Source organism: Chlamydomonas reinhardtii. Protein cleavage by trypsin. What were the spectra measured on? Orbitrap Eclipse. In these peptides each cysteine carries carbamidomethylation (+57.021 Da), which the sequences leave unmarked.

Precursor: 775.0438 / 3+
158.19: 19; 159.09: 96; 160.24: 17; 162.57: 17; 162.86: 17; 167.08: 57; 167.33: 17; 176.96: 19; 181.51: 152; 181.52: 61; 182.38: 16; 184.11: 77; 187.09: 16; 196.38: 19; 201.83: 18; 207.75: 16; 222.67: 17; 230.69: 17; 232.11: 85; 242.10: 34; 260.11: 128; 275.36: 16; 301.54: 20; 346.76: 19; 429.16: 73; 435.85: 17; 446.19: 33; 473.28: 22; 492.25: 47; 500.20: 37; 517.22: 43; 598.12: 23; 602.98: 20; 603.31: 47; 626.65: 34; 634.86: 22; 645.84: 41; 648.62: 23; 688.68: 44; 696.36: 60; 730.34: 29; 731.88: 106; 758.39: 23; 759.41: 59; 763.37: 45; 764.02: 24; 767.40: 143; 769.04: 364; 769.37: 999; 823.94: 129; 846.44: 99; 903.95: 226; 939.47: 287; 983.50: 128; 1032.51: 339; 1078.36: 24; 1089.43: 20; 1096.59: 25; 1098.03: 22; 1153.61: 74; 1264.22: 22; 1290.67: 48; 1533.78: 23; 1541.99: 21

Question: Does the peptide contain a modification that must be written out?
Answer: Modifications to report: none.

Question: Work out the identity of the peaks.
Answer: y4 at 473.28, y7 at 759.41, y8 at 846.44, y9 at 983.50, y9++ at 492.25, y10 at 1096.59, y11 at 1153.61, y12 at 1290.67, y12++ at 645.84, y13++ at 696.36, y14++ at 731.88, y15 at 1533.78, y15++ at 767.40, y16++ at 823.94, y17++ at 903.95, y18++ at 939.47, y18+++ at 626.65, y19++ at 1032.51, y19+++ at 688.68, y20++ at 1098.03, b2 at 260.11, b3 at 446.19, b4 at 517.22, y15-H2O++ at 758.39, b2-H2O at 242.10, b3-NH3 at 429.16, b4-NH3 at 500.20, b13-H2O++ at 730.34, a2 at 232.11, p-H2O+++ at 769.04, p-NH3+++ at 769.37, imm W at 159.09

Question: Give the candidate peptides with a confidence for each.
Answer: QMWACLAATHGIHSSQAVQAR [firm]